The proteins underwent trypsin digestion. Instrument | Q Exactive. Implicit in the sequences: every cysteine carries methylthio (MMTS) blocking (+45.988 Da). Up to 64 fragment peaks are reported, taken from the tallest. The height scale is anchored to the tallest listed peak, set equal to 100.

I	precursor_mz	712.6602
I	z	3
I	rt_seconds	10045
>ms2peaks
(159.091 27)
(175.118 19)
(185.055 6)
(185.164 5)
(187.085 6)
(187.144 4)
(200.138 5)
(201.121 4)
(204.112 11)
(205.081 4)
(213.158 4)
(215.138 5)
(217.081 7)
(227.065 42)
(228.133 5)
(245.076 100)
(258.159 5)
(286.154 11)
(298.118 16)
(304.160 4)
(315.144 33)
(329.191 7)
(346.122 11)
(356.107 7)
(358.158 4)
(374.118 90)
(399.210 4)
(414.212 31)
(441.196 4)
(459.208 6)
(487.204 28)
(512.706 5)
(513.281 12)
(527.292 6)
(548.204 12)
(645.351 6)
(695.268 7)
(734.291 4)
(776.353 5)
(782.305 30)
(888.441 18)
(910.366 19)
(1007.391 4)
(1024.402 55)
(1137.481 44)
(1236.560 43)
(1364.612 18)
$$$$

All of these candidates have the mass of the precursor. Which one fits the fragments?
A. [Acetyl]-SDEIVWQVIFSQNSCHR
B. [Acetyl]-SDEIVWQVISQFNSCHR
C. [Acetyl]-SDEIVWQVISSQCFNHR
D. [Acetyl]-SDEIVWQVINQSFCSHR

D, i.e. [Acetyl]-SDEIVWQVINQSFCSHR. Matched b and y ions: 10 for A, 10 for B, 9 for C and 14 for D.

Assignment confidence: firm
Annotation: immonium W at 159.091, y1 at 175.118, internal-IV-CO at 185.164, internal-QV-CO at 200.138, internal-IV at 213.158, a2 at 217.081, b2-H2O at 227.065, internal-QV at 228.133, b2 at 245.076, internal-VW-CO at 258.159, internal-VW at 286.154, internal-WQ at 315.144, a3 at 346.122, b3-H2O at 356.107, internal-DEI at 358.158, b3 at 374.118, y3 at 399.210, internal-VWQ at 414.212, a4 at 459.208, b4 at 487.204, y8++ at 512.706, internal-VWQV at 513.281, internal-IVWQ at 527.292, y4 at 548.204, y5 at 695.268, y6 at 782.305, y7 at 910.366, y8 at 1024.402, y9 at 1137.481, y10 at 1236.560, y11 at 1364.612